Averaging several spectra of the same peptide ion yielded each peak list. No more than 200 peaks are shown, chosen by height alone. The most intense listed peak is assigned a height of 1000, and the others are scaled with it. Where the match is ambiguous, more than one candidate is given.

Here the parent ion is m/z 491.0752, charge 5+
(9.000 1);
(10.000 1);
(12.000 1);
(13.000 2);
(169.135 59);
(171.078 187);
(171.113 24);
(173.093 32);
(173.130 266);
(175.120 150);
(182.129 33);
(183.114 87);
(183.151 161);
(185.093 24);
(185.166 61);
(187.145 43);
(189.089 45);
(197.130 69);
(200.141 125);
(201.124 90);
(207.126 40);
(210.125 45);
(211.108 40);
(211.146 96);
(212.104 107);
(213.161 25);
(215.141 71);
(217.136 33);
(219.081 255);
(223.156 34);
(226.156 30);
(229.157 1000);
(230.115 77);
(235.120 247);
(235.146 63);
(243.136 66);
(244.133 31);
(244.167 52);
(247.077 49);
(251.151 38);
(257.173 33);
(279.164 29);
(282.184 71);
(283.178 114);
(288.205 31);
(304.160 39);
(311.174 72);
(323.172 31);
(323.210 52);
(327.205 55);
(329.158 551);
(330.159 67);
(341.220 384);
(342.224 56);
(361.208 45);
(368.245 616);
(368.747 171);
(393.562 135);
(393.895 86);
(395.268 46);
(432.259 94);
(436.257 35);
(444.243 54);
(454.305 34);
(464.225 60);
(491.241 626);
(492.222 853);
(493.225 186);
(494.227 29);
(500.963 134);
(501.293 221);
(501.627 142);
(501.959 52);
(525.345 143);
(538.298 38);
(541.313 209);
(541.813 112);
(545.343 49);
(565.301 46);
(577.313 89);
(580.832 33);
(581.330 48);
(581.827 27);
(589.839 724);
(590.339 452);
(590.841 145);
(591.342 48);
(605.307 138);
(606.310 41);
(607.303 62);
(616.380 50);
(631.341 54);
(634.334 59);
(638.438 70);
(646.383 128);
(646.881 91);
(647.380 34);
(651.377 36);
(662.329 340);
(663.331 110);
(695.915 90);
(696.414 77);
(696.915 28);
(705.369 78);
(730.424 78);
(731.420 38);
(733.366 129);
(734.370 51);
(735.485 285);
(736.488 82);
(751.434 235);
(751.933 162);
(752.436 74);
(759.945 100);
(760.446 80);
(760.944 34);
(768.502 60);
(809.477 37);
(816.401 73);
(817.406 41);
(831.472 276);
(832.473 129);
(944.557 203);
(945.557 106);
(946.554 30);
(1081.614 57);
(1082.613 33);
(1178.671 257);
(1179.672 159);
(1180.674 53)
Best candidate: RGDYLGATVQVIPHITNAIKER
Match probability: 99%
Modifications: none
Bond coverage: 18 of 21
From protein: CTP synthase (pyrG, P0A7E5)
Position in protein: 105-126
Species: Escherichia coli
Residues whose order the peaks leave open: R1-D3, Y4-L5
Labelled peaks:
175.120  y1+
212.104  int(GAT-H2O)
230.115  int(GAT)
304.160  y2+
327.205  int(VQV)
329.158  b3+
330.159  b3+ isotope
341.220  int(QVI)
342.224  int(QVI) isotope
361.208  y9+++
393.562  y10+++
393.895  y10+++ isotope
432.259  y3+
541.313  y9++
541.813  y9++ isotope
545.343  y4+
577.313  a5+
580.832  y10-H2O++
581.330  y10-NH3++
581.827  y10-NH3++ isotope
589.839  y10++
590.339  y10++ isotope
590.841  y10++ 2nd isotope
591.342  y10++ 3rd isotope
605.307  b5+
606.310  b5+ isotope
616.380  y5+
634.334  a6+
646.383  y11++
646.881  y11++ isotope
647.380  y11++ 2nd isotope
662.329  b6+
663.331  b6+ isotope
695.915  y12++
696.414  y12++ isotope
696.915  y12++ 2nd isotope
705.369  a7+
730.424  y6+
731.420  y6+ isotope
733.366  b7+
734.370  b7+ isotope
751.434  y13-NH3++
751.933  y13-NH3++ isotope
752.436  y13-NH3++ 2nd isotope
759.945  y13++
760.446  y13++ isotope
760.944  y13++ 2nd isotope
809.477  y14++
816.401  b8-H2O+
817.406  b8-H2O+ isotope
831.472  y7+
832.473  y7+ isotope
944.557  y8+
945.557  y8+ isotope
946.554  y8+ 2nd isotope
1081.614  y9+
1082.613  y9+ isotope
1178.671  y10+
1179.672  y10+ isotope
1180.674  y10+ 2nd isotope

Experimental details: Derived from Escherichia coli. Spectra were acquired by HCD fragmentation.